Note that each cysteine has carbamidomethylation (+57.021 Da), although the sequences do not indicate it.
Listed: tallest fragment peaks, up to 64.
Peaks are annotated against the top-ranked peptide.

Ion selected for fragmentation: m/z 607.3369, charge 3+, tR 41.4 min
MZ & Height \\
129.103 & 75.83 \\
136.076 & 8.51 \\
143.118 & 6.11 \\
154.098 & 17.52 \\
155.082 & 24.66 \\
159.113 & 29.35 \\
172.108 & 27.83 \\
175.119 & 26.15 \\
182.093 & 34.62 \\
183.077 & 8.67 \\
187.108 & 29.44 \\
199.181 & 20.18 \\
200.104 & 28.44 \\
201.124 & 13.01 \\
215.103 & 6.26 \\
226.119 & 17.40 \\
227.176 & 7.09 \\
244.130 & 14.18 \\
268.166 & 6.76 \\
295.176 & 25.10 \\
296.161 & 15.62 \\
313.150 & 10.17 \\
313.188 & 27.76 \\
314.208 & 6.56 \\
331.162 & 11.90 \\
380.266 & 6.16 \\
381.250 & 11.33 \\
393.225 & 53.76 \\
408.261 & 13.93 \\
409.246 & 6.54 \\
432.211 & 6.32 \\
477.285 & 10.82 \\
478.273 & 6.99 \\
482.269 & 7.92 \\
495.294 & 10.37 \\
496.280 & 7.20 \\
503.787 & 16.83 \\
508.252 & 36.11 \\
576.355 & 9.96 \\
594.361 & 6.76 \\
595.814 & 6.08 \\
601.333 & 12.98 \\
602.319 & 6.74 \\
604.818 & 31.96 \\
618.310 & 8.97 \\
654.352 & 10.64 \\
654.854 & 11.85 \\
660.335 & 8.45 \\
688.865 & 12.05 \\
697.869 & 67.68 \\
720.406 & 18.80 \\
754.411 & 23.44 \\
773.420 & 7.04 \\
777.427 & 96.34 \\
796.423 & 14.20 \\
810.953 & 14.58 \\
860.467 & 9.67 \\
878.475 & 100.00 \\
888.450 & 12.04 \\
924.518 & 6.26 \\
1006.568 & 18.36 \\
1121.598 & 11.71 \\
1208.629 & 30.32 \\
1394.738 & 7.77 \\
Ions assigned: nothing assigned
Likeliest peptide: no confident match
Measured neutral mass: 1818.989 Da

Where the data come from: Species sampled: Burkholderia sp. H5.7(2011). The sample: strain: SRS-46; genome: SAMN08567954; material: cells; treatment: untreated (no uranium); dose: 0 µM uranium; time: 1 day; medium: 4 M medium with 0.04% yeast extract. Digestion was done with trypsin. Instrument = Q Exactive.